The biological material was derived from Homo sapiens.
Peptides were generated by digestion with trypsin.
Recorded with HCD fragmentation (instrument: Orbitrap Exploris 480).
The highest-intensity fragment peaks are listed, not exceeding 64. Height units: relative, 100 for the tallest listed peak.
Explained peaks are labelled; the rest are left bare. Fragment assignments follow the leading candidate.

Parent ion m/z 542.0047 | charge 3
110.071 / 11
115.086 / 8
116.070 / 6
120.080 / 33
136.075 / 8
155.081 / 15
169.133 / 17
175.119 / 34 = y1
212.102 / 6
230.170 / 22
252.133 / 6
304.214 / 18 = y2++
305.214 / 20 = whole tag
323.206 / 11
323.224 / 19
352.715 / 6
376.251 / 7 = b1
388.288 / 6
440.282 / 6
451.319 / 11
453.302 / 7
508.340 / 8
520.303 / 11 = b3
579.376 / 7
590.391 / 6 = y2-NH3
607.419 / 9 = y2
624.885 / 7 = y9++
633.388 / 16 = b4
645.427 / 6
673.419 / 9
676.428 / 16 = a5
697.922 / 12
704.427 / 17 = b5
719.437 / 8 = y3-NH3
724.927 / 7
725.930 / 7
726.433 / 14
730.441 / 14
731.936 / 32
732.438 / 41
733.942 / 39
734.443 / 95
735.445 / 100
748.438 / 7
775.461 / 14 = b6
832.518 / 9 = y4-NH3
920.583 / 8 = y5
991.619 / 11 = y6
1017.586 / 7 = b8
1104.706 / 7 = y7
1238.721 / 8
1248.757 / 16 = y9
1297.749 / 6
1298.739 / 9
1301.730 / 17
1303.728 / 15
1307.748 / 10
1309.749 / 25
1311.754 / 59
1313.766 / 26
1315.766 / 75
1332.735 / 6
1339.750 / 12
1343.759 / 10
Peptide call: [+304.2071]-AGSLAALEK[+304.2071]R (almost certain, 99%)
Molecular formula: C59[13C]14H128N16[15N]4O20
Theoretical neutral mass: 1622.9965 Da
Mass error: -2.6 ppm
Explained intensity: 22%
From protein: Smoothelin (SMTN, P53814)
Position in protein: 732-741
Organism: Homo sapiens
Precursor neutral mass: 1622.992 Da
Residues whose order the peaks leave open: G2-S3, L7-E8